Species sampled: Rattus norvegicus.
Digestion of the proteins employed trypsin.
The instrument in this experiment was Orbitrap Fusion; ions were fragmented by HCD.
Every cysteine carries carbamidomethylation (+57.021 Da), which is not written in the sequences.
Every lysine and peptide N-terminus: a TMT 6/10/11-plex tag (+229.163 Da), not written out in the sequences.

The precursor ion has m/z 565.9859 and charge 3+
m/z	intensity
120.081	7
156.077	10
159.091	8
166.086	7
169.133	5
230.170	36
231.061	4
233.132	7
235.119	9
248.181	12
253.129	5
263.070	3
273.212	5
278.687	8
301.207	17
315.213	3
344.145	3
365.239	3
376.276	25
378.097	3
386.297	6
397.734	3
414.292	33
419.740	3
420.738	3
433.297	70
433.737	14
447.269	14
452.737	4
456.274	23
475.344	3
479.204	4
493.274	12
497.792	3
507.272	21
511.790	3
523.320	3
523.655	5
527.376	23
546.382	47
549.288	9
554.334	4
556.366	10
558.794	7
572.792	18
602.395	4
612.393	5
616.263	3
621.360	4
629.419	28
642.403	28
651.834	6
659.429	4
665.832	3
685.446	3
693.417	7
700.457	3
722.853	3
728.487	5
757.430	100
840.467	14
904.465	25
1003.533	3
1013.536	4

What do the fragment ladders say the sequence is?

The neutral mass of the precursor (m/z 565.9859, 3+) is 1694.936 Da.

y series, read from the C-terminus, beginning at water plus a proton (19.018):
y1 376.276: +357.258 = K(+229.16)
y2 433.297: +57.021 = G
y3 546.382: +113.085 = L/I
y4 693.417: +147.035 = M(+15.99)
Subtract the last y ion from the whole peptide (MH+): 1002.53 = an unread stretch

b series from the N-terminal end, starting value H+ (1.007):
b1 301.207: +300.200 = A with the terminal +229.16
b2 414.292: +113.085 = L/I
b3 527.376: +113.084 = L/I
b4 642.403: +115.027 = D
b5 757.430: +115.027 = D
b6 904.465: +147.035 = M(+15.99)
b7 1003.533: +99.068 = V

Sequence matched: AILDDM(ox)VM(ox)LGK (theoretical mass 1694.935 Da). The mass differences alone cannot distinguish L from I.

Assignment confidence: confident
Labelled peaks:
m/z 230.17: intact tag
m/z 231.06: DD internal
m/z 263.07: DM(ox) internal
m/z 273.21: a1
m/z 301.21: b1
m/z 344.15: LDD internal
m/z 376.28: y1
m/z 378.10: DDM(ox) internal
m/z 386.30: a2
m/z 414.29: b2
m/z 433.30: y2
m/z 527.38: b3
m/z 546.38: y3
m/z 629.42: y4-CH4SO
m/z 642.40: b4
m/z 693.42: y4
m/z 728.49: y5-CH4SO
m/z 757.43: b5
m/z 840.47: b6-CH4SO
m/z 904.47: b6
m/z 1003.53: b7